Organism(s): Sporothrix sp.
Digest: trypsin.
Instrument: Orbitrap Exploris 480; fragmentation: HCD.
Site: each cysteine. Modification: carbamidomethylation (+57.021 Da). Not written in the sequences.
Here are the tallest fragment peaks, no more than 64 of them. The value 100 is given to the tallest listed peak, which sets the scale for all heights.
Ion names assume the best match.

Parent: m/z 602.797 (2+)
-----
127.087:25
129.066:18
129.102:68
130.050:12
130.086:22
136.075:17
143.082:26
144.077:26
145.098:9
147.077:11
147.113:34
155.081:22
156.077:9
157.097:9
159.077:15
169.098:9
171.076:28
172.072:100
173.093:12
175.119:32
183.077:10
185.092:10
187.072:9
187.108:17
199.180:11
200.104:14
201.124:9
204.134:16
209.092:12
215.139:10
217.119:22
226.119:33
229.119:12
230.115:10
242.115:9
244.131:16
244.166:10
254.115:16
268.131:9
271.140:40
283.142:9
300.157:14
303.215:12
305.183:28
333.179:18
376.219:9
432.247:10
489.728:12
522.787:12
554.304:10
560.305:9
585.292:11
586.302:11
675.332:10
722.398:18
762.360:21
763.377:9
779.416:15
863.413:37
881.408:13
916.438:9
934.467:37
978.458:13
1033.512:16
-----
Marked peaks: y1 +K = 147.113; y3 +GE = 333.179; y4 +V = 432.247; y5 +Q = 560.305; y6 +D = 675.332; y7 +S = 762.360; y8 +T = 863.413; y10 +VA = 1033.512; b1 +[Carbamyl]-Q = 172.072; b2 +V = 271.140; y1-H2O = 129.102; y1-NH3 = 130.086; y9-H2O = 916.438; b2-NH3 = 254.115; a1 = 144.077
Sequence: [Carbamyl]-QVATSDQVGEK [90%]
PTMs: carbamylation on the N-terminus
Backbone bonds with an ion: 9 of 10
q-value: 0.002
Neutral mass: 1203.579 Da
Residues the ladder does not order: G9-E10